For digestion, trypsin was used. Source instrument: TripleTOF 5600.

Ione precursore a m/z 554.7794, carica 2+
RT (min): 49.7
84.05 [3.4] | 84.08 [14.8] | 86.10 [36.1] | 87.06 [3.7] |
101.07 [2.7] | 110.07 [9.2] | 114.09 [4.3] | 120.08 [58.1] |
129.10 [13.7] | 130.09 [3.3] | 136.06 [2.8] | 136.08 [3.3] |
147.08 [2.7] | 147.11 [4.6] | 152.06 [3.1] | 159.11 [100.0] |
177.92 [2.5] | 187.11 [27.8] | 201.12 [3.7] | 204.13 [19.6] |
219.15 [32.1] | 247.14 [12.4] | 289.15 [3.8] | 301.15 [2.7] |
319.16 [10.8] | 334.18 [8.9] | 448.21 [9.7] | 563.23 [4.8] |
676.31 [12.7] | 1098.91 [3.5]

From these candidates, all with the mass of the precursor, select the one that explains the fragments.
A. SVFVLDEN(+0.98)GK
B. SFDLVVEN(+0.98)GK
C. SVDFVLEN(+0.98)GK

A, namely SVFVLDEN(+0.98)GK.

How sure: 99%
Fragment annotation: a2 (159.11) | imm(F) (120.08) | imm(L/I) (86.10) | int. VF-CO (219.15) | b2 (187.11) | y2 (204.13) | imm(K-NH3) (84.08) | y1-H2O (129.10) | y6 (676.31) | int. VF (247.14) | y3 (319.16) | y4 (448.21) | b3 (334.18) | y5 (563.23) | y1 (147.11) | imm(E-H2O) (84.05) | y1-NH3 (130.09) | y3-H2O (301.15)